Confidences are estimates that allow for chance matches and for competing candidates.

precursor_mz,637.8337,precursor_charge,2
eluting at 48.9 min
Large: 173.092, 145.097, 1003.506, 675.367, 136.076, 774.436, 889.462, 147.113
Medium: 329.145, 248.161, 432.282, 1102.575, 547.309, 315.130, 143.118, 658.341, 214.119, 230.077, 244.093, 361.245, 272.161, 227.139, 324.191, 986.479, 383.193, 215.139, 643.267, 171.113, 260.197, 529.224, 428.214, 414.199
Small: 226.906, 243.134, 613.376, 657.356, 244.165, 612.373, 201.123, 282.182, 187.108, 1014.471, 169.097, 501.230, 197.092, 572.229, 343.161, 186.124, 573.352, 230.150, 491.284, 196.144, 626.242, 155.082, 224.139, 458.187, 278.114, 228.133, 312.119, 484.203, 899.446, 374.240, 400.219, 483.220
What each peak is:
mz,ion
143.118,int. AV-CO
145.097,a2
147.113,y1
155.082,b2-H2O
171.113,int. AV
173.092,b2
186.124,int. VN-CO
214.119,int. VN
215.139,int. LT
228.133,int. VQ
230.077,int. NN[Deamidated]
230.150,y2-H2O
244.093,int. QD
244.165,a3
248.161,y2
272.161,b3
315.130,int. QDA
329.145,int. VNN[Deamidated]
343.161,int. N[Deamidated]VQ
361.245,y3
414.199,int. VQDA
428.214,int. VNN[Deamidated]V
432.282,y4
458.187,int. N[Deamidated]VQD
483.220,b5-H2O
484.203,b5-NH3
501.230,b5
547.309,y5
657.356,y6-H2O
658.341,y6-NH3
675.367,y6
774.436,y7
889.462,y8
986.479,y9-NH3
1003.506,y9
1102.575,y10
Ranking:
1) TAVNN[Deamidated]VQDALTK (98%)
Modifications: deamidation on N5; Chemical formula: C53H91N15O21; Monoisotopic mass: 1273.6514 Da; Precursor mass error: +1.1 ppm; Bond coverage: 10 of 11; Protein: G protein-coupled receptor kinase (Q9N2R0); Residues: 127-138

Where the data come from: The sample was obtained from Doryteuthis pealeii. Digestion enzyme: trypsin. Data were collected with HCD fragmentation on Orbitrap Exploris 480.